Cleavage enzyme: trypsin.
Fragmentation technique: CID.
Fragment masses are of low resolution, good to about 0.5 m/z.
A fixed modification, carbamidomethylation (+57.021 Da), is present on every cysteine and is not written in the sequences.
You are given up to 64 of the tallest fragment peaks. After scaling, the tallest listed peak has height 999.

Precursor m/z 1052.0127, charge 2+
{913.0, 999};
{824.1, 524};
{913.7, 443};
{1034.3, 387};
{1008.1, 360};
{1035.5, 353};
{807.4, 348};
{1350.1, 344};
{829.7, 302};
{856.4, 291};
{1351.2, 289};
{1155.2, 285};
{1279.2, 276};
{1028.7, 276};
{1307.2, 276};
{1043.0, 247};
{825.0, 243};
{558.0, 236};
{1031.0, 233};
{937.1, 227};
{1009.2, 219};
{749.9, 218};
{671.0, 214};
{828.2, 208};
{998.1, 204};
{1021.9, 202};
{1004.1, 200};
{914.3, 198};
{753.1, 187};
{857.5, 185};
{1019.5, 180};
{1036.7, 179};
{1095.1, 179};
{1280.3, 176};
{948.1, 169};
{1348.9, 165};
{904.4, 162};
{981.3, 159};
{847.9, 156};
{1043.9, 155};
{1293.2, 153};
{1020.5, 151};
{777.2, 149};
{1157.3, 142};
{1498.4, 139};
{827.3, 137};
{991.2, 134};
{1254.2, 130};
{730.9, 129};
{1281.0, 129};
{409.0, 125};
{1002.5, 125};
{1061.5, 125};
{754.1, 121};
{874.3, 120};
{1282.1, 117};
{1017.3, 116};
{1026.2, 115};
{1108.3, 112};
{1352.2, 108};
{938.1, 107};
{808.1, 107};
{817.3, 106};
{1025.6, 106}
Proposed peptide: YDIGTGFGHFAIATQDVYK, very strong
PTMs: none
Calculated monoisotopic mass: 2102.0109 Da
Explained intensity: 34%
Bond coverage: 8 of 18
Peak annotations:
{913.0, 999} y17²⁺;
{824.1, 524} y7;
{913.7, 443} unassigned;
{1034.3, 387} unassigned;
{1008.1, 360} y9;
{1035.5, 353} unassigned;
{807.4, 348} unassigned;
{1350.1, 344} unassigned;
{829.7, 302} unassigned;
{856.4, 291} unassigned;
{1351.2, 289} unassigned;
{1155.2, 285} y10;
{1279.2, 276} b12;
{1028.7, 276} unassigned;
{1307.2, 276} unassigned;
{1043.0, 247} p-H2O²⁺;
{825.0, 243} y7 13C;
{558.0, 236} unassigned;
{1031.0, 233} unassigned;
{937.1, 227} y8;
{1009.2, 219} y9 13C;
{749.9, 218} unassigned;
{671.0, 214} unassigned;
{828.2, 208} unassigned;
{998.1, 204} unassigned;
{1021.9, 202} unassigned;
{1004.1, 200} unassigned;
{914.3, 198} unassigned;
{753.1, 187} y6;
{857.5, 185} unassigned;
{1019.5, 180} unassigned;
{1036.7, 179} unassigned;
{1095.1, 179} b10;
{1280.3, 176} b12 13C;
{948.1, 169} b9;
{1348.9, 165} unassigned;
{904.4, 162} unassigned;
{981.3, 159} unassigned;
{847.9, 156} unassigned;
{1043.9, 155} unassigned;
{1293.2, 153} unassigned;
{1020.5, 151} unassigned;
{777.2, 149} y14²⁺;
{1157.3, 142} unassigned;
{1498.4, 139} unassigned;
{827.3, 137} unassigned;
{991.2, 134} y9-NH3;
{1254.2, 130} unassigned;
{730.9, 129} unassigned;
{1281.0, 129} unassigned;
{409.0, 125} y3;
{1002.5, 125} unassigned;
{1061.5, 125} unassigned;
{754.1, 121} unassigned;
{874.3, 120} unassigned;
{1282.1, 117} unassigned;
{1017.3, 116} unassigned;
{1026.2, 115} unassigned;
{1108.3, 112} unassigned;
{1352.2, 108} unassigned;
{938.1, 107} y8 13C;
{808.1, 107} unassigned;
{817.3, 106} unassigned;
{1025.6, 106} unassigned